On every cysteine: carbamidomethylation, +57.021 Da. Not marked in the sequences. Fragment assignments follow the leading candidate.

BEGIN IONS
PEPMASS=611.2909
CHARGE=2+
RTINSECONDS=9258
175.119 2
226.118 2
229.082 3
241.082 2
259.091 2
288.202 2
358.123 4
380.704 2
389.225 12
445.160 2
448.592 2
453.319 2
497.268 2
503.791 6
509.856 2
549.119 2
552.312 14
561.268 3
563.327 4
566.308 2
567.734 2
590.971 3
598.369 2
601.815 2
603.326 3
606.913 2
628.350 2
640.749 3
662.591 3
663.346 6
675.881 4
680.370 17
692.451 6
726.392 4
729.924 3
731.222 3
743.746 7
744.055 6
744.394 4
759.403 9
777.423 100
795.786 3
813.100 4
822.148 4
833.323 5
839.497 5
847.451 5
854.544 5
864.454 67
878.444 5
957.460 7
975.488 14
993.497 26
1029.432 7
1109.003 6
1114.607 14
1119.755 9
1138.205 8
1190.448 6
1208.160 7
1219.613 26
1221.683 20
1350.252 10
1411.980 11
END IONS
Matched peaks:
y1 175.119
int(PQ) 226.118
b2 229.082
int(EE-H2O) 241.082
int(EE) 259.091
y2 288.202
b3 358.123
y6-NH3^2+ 380.704
b4 445.160
y4 552.312
y5-NH3 663.346
y5 680.370
y6 777.423
b7 833.323
y7 864.454
y8-H2O 975.488
y8 993.497
Assignment: [Acetyl]-GEESPQYTLR - 99%
Mods: acetylation on the N-terminus
Elemental formula: C52H80N14O20
Theoretical neutral mass: 1220.5673 Da
Mass error: -0.1 ppm
Backbone bonds with an ion: 8 of 9
Protein match: Phospholipase A-2-activating protein (LOC112290545, A0A2K1JMQ7)
Protein positions: 2-11
Species: Physcomitrium patens
Neutral mass: 1220.567 Da
Order not shown by the fragments: G1-E2

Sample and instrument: The sample derives from Physcomitrium patens. The peptides result from digestion with trypsin. The mass spectrometer used for acquisition was LTQ Orbitrap Velos.